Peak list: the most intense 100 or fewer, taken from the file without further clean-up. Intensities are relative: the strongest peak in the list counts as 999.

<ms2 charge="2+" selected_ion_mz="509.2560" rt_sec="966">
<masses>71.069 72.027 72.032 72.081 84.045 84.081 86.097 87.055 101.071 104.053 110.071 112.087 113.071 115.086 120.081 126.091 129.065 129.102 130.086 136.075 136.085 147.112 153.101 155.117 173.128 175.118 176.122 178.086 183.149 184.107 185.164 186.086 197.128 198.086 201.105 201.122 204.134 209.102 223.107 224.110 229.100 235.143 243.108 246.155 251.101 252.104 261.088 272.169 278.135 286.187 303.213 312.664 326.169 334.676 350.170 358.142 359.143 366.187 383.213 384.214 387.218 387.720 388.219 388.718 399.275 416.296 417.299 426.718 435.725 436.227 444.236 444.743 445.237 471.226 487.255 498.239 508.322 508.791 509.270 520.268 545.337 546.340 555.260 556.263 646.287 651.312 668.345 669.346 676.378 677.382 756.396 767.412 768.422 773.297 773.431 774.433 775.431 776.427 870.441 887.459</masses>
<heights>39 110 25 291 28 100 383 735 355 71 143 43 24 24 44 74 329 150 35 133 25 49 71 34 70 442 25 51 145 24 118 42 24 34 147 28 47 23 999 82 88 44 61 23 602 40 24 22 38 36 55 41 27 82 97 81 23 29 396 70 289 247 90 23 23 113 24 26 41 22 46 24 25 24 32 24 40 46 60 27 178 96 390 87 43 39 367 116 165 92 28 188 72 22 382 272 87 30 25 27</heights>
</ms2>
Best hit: SYVIGDHAR - very high, 99%
PTMs: none; Molecular formula: C44H68N14O14; Precursor mass error: -6.4 ppm; Share of listed intensity explained: 46%; Backbone bonds with an ion: 7 of 8; Protein match: lipopolysaccharide heptosyltransferase II (gmhB, A0A0K2GGF9)
Peak labels:
ion	m/z
y(1) +R	175.118
y(2) +A	246.155
y(3) +H	383.213
y(4) +D	498.239
y(5) +G	555.260
y(5)++	278.135
y(6) +I	668.345
y(6)++	334.676
y(7) +V	767.412
b(2) +SY	251.101
b(3) +V	350.170
y(3)-NH3	366.187
y(6)-NH3	651.312
a(2)	223.107
internal-HA	209.102
Imm-V	72.081
Imm-L/I	86.097
Imm-H	110.071
Imm-R-NH3	112.087
Imm-Y	136.075
y(1) 13C	176.122
a(2) 13C	224.110
b(2) 13C	252.104
y(3) 13C	384.214
y(5) 13C	556.263
y(6) 13C	669.346
y(7) 13C	768.422

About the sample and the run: Sampled organism(s): Nitrospira moscoviensis. The sample: run type: fraction series; strain: M-1; genome: NZ_CP011801.1; material: cells; medium: NOB mineral salts medium with nitrite; setting: membrane bioreactor, steady state; extract: soluble protein fraction, high pH reversed-phase fractionated; fraction: high pH fraction 3. Proteolytic enzyme: trypsin. These spectra were measured on Q Exactive.